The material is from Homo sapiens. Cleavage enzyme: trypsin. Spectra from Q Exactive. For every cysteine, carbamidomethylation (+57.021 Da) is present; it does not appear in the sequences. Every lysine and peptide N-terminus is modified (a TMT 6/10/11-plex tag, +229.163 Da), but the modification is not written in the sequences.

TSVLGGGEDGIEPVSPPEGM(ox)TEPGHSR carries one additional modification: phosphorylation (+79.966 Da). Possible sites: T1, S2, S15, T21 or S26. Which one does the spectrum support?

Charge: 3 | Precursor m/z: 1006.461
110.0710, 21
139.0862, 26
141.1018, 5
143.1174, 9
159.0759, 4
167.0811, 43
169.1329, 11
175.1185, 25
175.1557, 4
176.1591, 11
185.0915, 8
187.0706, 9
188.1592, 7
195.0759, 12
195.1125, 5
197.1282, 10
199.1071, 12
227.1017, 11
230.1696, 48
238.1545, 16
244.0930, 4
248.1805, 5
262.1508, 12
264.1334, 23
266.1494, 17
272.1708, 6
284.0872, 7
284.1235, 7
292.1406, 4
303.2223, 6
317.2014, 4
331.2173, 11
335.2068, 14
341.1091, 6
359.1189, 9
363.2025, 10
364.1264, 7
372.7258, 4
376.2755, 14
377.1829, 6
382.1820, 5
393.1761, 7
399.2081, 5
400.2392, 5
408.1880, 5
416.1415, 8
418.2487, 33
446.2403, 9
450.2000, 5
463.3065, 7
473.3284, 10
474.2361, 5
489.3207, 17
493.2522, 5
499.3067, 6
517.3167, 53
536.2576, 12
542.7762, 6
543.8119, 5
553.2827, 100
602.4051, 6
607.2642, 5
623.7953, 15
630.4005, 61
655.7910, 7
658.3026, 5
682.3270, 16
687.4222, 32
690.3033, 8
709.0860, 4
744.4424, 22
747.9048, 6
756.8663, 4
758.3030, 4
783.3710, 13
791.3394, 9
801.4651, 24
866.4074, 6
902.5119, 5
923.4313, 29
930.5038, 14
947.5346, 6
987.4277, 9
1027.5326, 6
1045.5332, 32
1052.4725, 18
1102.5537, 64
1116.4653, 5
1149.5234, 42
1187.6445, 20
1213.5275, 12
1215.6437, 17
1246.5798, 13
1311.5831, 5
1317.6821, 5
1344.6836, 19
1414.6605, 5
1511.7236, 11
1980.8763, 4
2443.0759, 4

The peptide is TSVLGGGEDGIEPVS(ph)PPEGM(ox)TEPGHSR; the site is S15. It is S15, and not T21, that fits y(7) at 783.3710, y(9) at 987.4277 and y(11) at 1213.5275. The assignment to S15 agrees with y(5) at 553.2827, y(6) at 682.3270 and y(7) at 783.3710, while the assignment to S26 does not. Looking at b(3) at 517.3167, b(4) at 630.4005 and b(10) at 1102.5537, the match is with S15, not with S2.

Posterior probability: 0.99
Peak assignments: 175.1185 is y(1); 262.1508 is y(2); 399.2081 is y(3); 553.2827 is y(5); 682.3270 is y(6); 783.3710 is y(7); 987.4277 is y(9); 1116.4653 is y(10); 1213.5275 is y(11); 607.2642 is y(11)++; 655.7910 is y(12)++; 331.2173 is b(1); 418.2487 is b(2); 517.3167 is b(3); 630.4005 is b(4); 687.4222 is b(5); 744.4424 is b(6); 801.4651 is b(7); 930.5038 is b(8); 1045.5332 is b(9); 1102.5537 is b(10); 1215.6437 is b(11); 1344.6836 is b(12); 382.1820 is y(3)-NH3; 536.2576 is y(5)-NH3; 866.4074 is y(8)-CH4SO; 923.4313 is y(9)-CH4SO; 1052.4725 is y(10)-CH4SO; 1149.5234 is y(11)-CH4SO; 1246.5798 is y(12)-CH4SO; 623.7953 is y(12)-CH4SO++; 690.3033 is y(13)-H3PO4++; 400.2392 is b(2)-H2O; 499.3067 is b(3)-H2O; 303.2223 is a(1); 489.3207 is a(3); 602.4051 is a(4); 902.5119 is a(8); 1187.6445 is a(11); 159.0759 is int. GE-CO; 169.1329 is int. PV-CO; 187.0706 is int. GE; 195.1125 is int. PP; 197.1282 is int. PV; 199.1071 is int. EP-CO; 227.1017 is int. EP; 244.0930 is int. GGE; 284.1235 is int. PEG; 292.1406 is int. PGH; 359.1189 is int. GGED; 364.1264 is int. PVS(ph); 110.0710 is imm. H; 230.1696 is intact tag